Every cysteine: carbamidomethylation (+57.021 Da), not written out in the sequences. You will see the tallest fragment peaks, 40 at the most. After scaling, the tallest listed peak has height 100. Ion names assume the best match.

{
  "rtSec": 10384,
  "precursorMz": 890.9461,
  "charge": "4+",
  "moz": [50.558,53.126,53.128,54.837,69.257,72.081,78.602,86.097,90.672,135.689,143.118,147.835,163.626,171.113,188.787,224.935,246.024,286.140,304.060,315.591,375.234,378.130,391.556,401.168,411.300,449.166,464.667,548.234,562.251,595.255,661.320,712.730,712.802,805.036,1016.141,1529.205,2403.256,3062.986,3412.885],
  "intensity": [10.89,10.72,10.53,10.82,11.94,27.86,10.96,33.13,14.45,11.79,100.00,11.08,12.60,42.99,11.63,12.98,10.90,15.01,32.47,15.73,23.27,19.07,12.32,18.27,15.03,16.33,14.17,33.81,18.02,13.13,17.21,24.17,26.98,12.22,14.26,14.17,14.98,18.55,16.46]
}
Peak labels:
72.08	immonium V
86.10	immonium L/I
143.12	a2
171.11	b2
286.14	b3
375.23	y3
378.13	int. DDF
401.17	b4
548.23	b5
661.32	b6
Proposed sequence: AVDDFIAQLEPYLEKGDIIIDGGNSHYPDSIR (tentative)

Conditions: In terms of species, the sample is from Cryptococcus neoformans VNI. Conditions of this sample: strain: clinical isolate 2807 (VNI); material: cytoplasmic protein extract of yeast cells; medium: minimal medium. Protein cleavage by trypsin. Which instrument? Q Exactive HF.